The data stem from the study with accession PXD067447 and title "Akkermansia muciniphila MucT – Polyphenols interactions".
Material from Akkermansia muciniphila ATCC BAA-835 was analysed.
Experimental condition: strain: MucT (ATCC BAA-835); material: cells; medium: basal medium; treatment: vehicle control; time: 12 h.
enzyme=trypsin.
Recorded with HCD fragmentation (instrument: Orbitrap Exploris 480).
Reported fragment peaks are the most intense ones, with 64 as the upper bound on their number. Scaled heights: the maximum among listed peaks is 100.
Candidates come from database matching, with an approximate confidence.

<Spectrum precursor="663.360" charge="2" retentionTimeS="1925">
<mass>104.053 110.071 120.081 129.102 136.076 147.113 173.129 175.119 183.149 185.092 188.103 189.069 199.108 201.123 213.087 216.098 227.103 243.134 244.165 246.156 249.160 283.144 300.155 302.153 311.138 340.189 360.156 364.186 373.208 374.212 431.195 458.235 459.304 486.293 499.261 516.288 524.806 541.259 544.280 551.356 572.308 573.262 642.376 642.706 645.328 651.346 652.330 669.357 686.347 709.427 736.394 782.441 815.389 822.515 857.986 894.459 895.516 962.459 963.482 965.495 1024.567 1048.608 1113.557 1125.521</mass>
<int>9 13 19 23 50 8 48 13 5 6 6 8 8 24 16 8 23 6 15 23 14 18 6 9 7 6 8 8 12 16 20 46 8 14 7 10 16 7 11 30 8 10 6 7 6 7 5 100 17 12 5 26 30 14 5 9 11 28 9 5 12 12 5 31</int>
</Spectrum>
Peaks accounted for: 147.11: y1, 572.31: y5, 669.36: y6, 782.44: y7, 895.52: y8, 1024.57: y9, 189.07: b2, 302.15: b3, 431.20: b4, 544.28: b5, 129.10: y1-H2O, 651.35: y6-H2O, 652.33: y6-NH3, 516.29: a5, 300.16: internal GIE, 104.05: imm M
Candidate: MGIEILPPDVNK, probability 0.99
Mods: none
Monoisotopic mass: 1324.7061 Da
Bond coverage: 7 of 11
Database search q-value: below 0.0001
Taxon: Akkermansia muciniphila
Apparently also in the isolation window: TVYFELDPDAR, charge 2, m/z 663.32; its peaks: 175.12: y1, 201.12: b2, 246.16: y2, 364.19: b3, 458.24: y4, 573.26: y5, 686.35: y6, 815.39: y7, 962.46: y8, 1125.52: y9